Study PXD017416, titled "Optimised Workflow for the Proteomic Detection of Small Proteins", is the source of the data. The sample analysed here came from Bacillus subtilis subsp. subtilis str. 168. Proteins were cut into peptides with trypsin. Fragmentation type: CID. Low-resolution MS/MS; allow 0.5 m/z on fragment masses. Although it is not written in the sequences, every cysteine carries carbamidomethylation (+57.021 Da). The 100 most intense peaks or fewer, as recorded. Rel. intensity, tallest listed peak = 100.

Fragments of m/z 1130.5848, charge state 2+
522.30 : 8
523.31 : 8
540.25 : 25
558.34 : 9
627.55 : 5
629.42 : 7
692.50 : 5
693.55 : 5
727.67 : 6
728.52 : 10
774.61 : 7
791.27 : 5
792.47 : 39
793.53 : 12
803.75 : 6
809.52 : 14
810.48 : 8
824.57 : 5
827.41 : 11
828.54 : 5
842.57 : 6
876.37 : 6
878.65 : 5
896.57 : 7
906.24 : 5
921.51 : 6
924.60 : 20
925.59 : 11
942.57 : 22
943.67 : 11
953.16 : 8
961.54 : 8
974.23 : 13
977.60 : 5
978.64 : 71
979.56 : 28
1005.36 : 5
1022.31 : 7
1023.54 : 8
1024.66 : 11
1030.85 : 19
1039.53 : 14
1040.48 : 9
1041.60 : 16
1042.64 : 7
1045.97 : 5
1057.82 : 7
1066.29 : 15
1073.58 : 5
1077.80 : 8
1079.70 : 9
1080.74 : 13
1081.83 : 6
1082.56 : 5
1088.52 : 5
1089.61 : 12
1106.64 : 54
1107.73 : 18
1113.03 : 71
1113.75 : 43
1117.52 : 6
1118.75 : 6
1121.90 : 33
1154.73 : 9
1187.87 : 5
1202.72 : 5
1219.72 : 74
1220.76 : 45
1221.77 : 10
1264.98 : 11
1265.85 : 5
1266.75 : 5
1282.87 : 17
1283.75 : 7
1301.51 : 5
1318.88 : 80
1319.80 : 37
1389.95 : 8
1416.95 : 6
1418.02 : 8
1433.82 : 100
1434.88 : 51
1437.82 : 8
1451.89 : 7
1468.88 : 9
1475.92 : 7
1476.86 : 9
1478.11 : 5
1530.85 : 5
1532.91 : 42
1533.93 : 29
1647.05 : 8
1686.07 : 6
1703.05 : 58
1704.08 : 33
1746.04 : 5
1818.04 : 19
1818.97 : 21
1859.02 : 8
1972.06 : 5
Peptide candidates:
* EANKDGLVDVLQGEYNLLNR - firm
Calculated mass: 2259.1495 Da
Precursor error: +2.4 ppm
Explained intensity: 72%
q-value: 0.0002
Measured neutral mass: 2259.155 Da
Stretches of unproven order: N3-K4, G6-L7, N19-R20
Annotation: 540.25: b5-H2O; 558.34: b5; 629.42: y5; 728.52: b7; 774.61: y6-H2O; 792.47: y6; 793.53: y6 M+1; 809.52: b8-H2O; 827.41: b8; 828.54: b8 M+1; 921.51: y7; 924.60: b9-H2O; 942.57: b9; 943.67: b9 M+1; 961.54: y8-NH3; 978.64: y8; 979.56: y8 M+1; 1023.54: b10-H2O; 1024.66: b10-NH3; 1030.85: y18 2+; 1041.60: b10; 1042.64: b10 M+1; 1066.29: y19 2+; 1089.61: y9-NH3; 1106.64: y9; 1107.73: y9 M+1; 1121.90: precursor-H2O 2+; 1154.73: b11; 1202.72: y10-NH3; 1219.72: y10; 1220.76: y10 M+1; 1282.87: b12; 1283.75: b12 M+1; 1318.88: y11; 1319.80: y11 M+1; 1433.82: y12; 1434.88: y12 M+1; 1451.89: b14-NH3; 1468.88: b14; 1532.91: y13; 1533.93: y13 M+1; 1686.07: y15-NH3; 1703.05: y15; 1704.08: y15 M+1; 1746.04: b16; 1818.04: y16; 1818.97: y16 M+1; 1859.02: b17; 1972.06: b18